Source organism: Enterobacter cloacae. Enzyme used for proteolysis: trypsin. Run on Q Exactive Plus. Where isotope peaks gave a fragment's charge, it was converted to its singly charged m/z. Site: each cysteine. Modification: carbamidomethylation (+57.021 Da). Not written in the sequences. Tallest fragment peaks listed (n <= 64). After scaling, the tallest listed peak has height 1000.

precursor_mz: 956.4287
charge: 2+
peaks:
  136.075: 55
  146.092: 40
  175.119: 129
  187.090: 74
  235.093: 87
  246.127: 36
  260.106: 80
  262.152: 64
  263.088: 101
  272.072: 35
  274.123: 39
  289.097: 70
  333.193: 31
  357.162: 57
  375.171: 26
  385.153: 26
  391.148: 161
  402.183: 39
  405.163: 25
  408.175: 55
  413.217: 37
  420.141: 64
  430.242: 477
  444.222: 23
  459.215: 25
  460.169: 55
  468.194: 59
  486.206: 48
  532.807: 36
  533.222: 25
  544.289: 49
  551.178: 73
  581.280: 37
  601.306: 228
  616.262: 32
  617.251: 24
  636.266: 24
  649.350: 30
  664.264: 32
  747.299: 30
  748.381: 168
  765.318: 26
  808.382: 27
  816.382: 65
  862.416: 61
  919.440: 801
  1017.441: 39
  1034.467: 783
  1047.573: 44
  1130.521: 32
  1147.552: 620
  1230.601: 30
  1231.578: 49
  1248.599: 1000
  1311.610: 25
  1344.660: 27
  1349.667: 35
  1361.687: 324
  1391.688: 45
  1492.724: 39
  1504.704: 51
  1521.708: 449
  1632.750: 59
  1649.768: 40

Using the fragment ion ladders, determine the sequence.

Charge 2+ and m/z 956.4287 put the neutral mass of the precursor at 1910.843 Da.

Reading the y ions from the C-terminus, with water plus a proton (19.018) as the start:
y1 175.119: +156.101 = R
y2 262.152: +87.033 = S
y3 333.193: +71.041 = A
y4 430.242: +97.049 = P
y5 544.289: +114.047 = N
y6 601.306: +57.017 = G
y7 748.381: +147.075 = F
y8 862.416: +114.035 = N
y9 919.440: +57.024 = G
y10 1034.467: +115.027 = D
y11 1147.552: +113.085 = L/I
y12 1248.599: +101.047 = T
y13 1361.687: +113.088 = L/I
y14 1521.708: +160.021 = C(+57.02)
y15 1649.768: +128.060 = Q
Taking the last y ion from MH+ leaves 262.08 = a gap, perhaps D + F, or D + M(+15.99), or M + M

The b-ion series, read from the N-terminus, with a start of 1.007 (one proton):
b2 263.088: +262.081 = a gap, perhaps D + F, or D + M(+15.99), or M + M
b3 391.148: +128.060 = Q
b4 551.178: +160.030 = C(+57.02)
b5 664.264: +113.086 = L/I
b6 765.318: +101.054 = T

What the steps support is [gap 262.081]QCLTLDGNFGNPASR; they leave the rest open. I and L are not distinguished.

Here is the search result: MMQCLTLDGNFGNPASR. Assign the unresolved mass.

- MM: calculated 262.081, observed 262.081
The peptide's calculated mass is 1910.844 Da.

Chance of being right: 99%
Annotated peaks: 175.119 is y1 | 235.093 is a2 | 246.127 is int CL-CO | 260.106 is int MQ | 262.152 is y2 | 263.088 is b2 | 274.123 is int CL | 289.097 is int QC | 333.193 is y3 | 357.162 is int CLT-H2O | 375.171 is int CLT | 391.148 is b3 | 402.183 is int QCL | 413.217 is y4-NH3 | 420.141 is int MQC | 430.242 is y4 | 533.222 is int MQCL | 544.289 is y5 | 551.178 is b4 | 601.306 is y6 | 636.266 is a5 | 664.264 is b5 | 747.299 is b6-H2O | 748.381 is y7 | 765.318 is b6 | 816.382 is y15-H2O 2+ | 862.416 is y8 | 919.440 is y9 | 1017.441 is y10-NH3 | 1034.467 is y10 | 1130.521 is y11-NH3 | 1147.552 is y11 | 1230.601 is y12-H2O | 1231.578 is y12-NH3 | 1248.599 is y12 | 1344.660 is y13-NH3 | 1361.687 is y13 | 1504.704 is y14-NH3 | 1521.708 is y14 | 1649.768 is y15